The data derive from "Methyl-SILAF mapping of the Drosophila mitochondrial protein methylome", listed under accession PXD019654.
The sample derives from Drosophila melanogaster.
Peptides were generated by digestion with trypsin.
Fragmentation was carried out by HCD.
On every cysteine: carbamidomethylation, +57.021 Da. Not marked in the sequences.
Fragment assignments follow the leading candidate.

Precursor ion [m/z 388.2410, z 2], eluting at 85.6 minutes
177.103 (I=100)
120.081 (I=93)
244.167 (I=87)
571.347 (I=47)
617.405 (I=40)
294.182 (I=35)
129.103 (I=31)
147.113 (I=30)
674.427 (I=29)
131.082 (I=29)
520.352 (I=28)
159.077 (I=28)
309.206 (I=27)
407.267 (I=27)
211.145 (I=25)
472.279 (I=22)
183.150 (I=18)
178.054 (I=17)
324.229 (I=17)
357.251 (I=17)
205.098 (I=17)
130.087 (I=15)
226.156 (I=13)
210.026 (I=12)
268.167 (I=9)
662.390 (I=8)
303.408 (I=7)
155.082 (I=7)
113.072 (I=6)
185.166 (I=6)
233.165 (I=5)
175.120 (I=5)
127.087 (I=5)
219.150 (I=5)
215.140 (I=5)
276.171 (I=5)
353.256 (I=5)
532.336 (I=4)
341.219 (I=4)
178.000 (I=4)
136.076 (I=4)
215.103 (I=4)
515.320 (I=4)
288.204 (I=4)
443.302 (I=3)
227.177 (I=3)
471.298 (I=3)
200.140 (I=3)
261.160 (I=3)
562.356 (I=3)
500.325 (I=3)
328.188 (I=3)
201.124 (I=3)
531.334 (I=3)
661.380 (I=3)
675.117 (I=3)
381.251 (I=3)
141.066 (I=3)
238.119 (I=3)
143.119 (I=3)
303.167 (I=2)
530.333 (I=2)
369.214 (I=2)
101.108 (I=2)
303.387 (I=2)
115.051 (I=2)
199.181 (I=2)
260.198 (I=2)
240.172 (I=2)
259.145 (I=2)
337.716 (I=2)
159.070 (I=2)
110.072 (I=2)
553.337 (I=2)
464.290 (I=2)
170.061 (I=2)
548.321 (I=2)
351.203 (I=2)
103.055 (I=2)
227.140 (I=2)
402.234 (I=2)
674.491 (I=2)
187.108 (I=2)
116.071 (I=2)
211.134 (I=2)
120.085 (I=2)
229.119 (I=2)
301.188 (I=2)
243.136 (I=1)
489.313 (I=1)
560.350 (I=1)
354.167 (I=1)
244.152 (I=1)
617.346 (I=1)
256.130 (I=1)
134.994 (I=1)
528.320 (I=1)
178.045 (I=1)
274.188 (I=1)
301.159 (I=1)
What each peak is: {"immonium K": 101.11, "immonium F": 120.08, "y1-H2O": 129.10, "y1-NH3": 130.09, "a2": 131.08, "b2-H2O": 141.07, "y1": 147.11, "b2": 159.08, "b3-H2O": 238.12, "b3": 256.13, "int. GPL": 268.17, "y2-H2O": 276.17, "y2": 294.18, "y5(2+)": 309.21, "int. PLI": 324.23, "y6(2+)": 337.72, "a4": 341.22, "b4-H2O": 351.20, "b4": 369.21, "int. GPLI": 381.25, "y3": 407.27, "b5-H2O": 464.29, "int. PLIF": 471.30, "y4": 520.35, "y5": 617.41, "y6": 674.43}
Candidates:
#1 TGPLIFK (99%)
Modifications: none | Formula: C38H62N8O9 | Mass error: +4.5 ppm | Bonds covered: 6 of 6 | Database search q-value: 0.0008 | Cleavage: one end was not made by the enzyme | Residues whose order the peaks leave open: none